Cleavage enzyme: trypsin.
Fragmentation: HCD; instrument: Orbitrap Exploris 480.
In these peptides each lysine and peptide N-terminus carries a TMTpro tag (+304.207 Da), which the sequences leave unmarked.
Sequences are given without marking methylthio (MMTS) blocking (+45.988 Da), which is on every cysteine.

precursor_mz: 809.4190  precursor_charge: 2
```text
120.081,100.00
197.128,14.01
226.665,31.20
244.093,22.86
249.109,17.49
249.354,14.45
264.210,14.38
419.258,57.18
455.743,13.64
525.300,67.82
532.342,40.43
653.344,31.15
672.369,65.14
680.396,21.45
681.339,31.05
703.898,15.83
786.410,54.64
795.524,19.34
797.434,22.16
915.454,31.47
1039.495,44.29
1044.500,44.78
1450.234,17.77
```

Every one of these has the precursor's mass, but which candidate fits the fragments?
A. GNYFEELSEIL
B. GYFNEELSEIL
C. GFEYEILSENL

GYFNEELSEIL, choice B.

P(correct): 99%
Peaks accounted for: 120.081 (immonium F); 525.300 (b2); 672.369 (b3); 786.410 (b4); 1044.500 (b6); 915.454 (b5); 244.093 (internal NE)